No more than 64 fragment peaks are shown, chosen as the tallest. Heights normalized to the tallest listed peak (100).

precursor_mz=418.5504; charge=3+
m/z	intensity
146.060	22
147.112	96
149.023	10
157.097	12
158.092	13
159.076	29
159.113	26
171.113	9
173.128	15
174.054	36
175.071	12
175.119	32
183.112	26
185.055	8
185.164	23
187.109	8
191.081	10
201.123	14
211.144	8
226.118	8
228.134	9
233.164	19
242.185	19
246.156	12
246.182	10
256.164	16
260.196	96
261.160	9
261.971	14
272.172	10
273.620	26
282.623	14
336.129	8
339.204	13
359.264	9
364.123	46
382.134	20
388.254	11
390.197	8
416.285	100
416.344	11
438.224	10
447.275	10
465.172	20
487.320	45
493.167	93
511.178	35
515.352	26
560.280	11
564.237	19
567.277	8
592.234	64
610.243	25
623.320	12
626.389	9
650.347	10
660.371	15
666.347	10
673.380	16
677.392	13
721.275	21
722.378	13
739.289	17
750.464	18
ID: EDHEVEVGVLK 99%
Modifications: none
Molecular formula: C54H88N14O20
Matched intensity: 50%
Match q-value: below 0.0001
Organism: Homo sapiens
Neutral mass: 1252.629 Da
Order not fixed by the main ion series: E1-H3
Peaks accounted for: 147.11 y1, 157.10 VG internal, 242.19 y2-H2O, 256.16 VGV internal, 260.20 y2, 359.26 y3, 364.12 b3-H2O, 382.13 b3, 416.29 y4, 493.17 b4-H2O, 511.18 b4, 515.35 y5, 592.23 b5-H2O, 610.24 b5, 626.39 y6-H2O, 721.28 b6-H2O, 739.29 b6

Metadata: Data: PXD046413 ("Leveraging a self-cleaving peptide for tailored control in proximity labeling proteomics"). Sampled organism(s): Homo sapiens. Recorded for this sample: material: cells; extract: streptavidin pull-down of biotinylated proteins. The proteins were cleaved with trypsin. Spectrometer: Q Exactive HF. Note that fragments of known charge are reported as if singly charged.